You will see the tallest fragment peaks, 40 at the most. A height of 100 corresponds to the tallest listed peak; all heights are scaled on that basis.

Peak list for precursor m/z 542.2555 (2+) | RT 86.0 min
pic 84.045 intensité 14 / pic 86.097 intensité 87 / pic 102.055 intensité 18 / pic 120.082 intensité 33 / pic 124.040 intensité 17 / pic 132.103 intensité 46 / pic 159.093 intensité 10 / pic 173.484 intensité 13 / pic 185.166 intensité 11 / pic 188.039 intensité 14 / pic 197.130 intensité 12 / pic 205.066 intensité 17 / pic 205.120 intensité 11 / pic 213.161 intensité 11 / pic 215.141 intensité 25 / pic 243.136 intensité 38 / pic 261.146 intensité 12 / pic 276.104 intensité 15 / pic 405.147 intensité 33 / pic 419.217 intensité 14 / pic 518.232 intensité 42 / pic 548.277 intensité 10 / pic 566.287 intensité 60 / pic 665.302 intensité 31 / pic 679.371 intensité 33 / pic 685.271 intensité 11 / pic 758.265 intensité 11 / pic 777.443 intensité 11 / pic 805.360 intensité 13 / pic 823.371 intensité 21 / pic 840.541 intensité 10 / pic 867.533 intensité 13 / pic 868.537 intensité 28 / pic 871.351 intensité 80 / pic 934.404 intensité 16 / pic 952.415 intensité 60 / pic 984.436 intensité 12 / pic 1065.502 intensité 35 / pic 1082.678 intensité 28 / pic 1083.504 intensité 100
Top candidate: GM[Oxidation]AEIFGTEL - almost certain
Modifications: oxidation on M2
Molecular formula: C47H74N10O17S
Calculated monoisotopic mass: 1082.4954 Da
Backbone bonds with an ion: 7 of 9
Protein match: Polyribonucleotide 5'-hydroxyl-kinase Clp1 (CLP1, Q92989)
Location: 40-49
Protein's organism: Homo sapiens
Order not shown by the fragments: G1-M2, G7-T8
Identified fragments: precursor (1083.50) | L/I immonium (86.10) | y5 (566.29) | b9 (952.42) | y1 (132.10) | b5 (518.23) | y2-H2O (243.14) | y6 (679.37) | F immonium (120.08) | b4 (405.15) | b6 (665.30) | b8 (823.37) | E immonium (102.06) | b2 (205.07) | b9-H2O (934.40) | b3 (276.10) | y4 (419.22) | E-H2O immonium (84.05) | b8-H2O (805.36) | y2 (261.15) | y5-H2O (548.28)

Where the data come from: Sample from Homo sapiens. Sample details: run type: fraction series; strain: SK-N-MC expressing HLA-A*02:01; material: cells; health: Ewing sarcoma; treatment: untreated; extract: HLA class I peptides (bb7.2 immunoprecipitation); fraction: 5. No enzymatic digestion preceded the measurement of these peptides. Mass spectrometer: Orbitrap Fusion.